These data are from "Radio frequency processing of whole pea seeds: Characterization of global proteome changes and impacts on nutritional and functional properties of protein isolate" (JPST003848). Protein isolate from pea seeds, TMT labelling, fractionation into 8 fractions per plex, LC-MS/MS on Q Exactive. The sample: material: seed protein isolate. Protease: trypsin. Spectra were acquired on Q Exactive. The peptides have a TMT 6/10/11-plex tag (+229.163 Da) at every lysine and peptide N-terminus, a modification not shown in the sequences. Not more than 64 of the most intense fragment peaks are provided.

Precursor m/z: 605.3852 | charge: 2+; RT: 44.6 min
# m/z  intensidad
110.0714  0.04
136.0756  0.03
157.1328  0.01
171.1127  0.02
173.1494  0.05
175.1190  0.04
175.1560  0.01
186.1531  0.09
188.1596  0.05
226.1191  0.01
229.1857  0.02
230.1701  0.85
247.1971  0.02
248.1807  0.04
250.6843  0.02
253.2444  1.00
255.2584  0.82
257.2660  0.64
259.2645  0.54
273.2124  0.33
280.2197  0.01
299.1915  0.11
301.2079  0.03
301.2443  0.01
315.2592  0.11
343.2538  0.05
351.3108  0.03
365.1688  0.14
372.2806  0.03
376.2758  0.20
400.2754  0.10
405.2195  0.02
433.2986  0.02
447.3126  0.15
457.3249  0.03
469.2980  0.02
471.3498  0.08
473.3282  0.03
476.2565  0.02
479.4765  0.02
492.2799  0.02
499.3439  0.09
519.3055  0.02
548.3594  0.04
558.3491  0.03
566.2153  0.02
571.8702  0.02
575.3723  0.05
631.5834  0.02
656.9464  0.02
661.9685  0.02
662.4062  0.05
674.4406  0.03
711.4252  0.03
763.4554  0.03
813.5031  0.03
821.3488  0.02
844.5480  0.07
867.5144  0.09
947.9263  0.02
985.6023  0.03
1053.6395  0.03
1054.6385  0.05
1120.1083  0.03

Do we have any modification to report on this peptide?
No, there is none to report.

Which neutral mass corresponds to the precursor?
It comes to 1208.756 Da, via (m/z − 1.00728) × 2.

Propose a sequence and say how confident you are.
IGVYTAK [secure]

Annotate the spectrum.
376.2758 [y1+]; 447.3126 [y2+]; 548.3594 [y3+]; 711.4252 [y4+]; 867.5144 [y6+]; 343.2538 [b1+]; 400.2754 [b2+]; 499.3439 [b3+]; 662.4062 [b4+]; 763.4554 [b5+]; 315.2592 [a1+]; 372.2806 [a2+]; 471.3498 [a3+]; 136.0756 [immonium Y]; 230.1701 [whole tag]

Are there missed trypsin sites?
No.

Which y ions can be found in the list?
y1, y2, y3, y4 and y6.

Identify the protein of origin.
Acyl-[acyl-carrier-protein] desaturase (KIW84_073101, A0A9D4ZWV4, Pisum sativum), residues 320 to 326.

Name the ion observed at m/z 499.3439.
m/z 499.3439 is b3+: the first 3 residues (IGV), charge 1+.